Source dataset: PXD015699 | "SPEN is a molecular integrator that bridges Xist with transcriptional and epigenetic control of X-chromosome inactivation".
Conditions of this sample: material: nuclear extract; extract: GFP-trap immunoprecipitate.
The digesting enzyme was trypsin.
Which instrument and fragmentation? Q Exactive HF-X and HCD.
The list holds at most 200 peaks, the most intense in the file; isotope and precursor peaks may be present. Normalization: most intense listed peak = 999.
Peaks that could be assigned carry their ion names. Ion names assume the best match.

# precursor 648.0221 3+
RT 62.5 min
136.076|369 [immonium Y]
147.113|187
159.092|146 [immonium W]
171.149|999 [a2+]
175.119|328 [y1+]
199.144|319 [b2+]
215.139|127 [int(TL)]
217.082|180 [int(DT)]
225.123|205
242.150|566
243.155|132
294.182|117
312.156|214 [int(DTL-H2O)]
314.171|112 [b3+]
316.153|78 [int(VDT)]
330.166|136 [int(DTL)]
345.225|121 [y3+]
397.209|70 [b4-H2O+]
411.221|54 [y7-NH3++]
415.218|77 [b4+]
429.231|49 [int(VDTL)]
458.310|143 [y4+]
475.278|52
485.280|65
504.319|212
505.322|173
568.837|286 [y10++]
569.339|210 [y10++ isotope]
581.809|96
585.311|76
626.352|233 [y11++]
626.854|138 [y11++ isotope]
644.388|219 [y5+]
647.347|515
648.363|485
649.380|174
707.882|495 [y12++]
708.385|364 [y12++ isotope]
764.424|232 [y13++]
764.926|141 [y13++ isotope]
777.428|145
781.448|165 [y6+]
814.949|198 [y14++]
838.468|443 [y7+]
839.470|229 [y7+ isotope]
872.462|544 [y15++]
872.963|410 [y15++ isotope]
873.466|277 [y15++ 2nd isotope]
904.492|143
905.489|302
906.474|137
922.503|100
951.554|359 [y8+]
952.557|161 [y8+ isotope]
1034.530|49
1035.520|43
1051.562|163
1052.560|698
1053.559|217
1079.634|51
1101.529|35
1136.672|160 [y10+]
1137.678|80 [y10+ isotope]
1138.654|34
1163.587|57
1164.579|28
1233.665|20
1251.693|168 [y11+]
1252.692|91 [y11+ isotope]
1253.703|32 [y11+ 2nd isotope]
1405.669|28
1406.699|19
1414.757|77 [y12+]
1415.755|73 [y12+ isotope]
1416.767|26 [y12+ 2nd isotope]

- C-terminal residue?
  Residue: arginine (R).

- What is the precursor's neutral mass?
  M = (m/z − 1.00728) × 3 = 1941.044 Da.

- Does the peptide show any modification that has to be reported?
  Nope.

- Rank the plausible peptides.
  VVDTLYDGKLGHWLAVR, near certain, 99%

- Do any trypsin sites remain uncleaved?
  The count is 1, after K9.

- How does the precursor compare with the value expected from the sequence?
  The error is -1.4 ppm relative to the theoretical m/z of 648.0230.

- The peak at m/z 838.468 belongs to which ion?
  m/z: 838.468 | Ion: y7+ | Description: the last 7 residues (GHWLAVR), charge 1+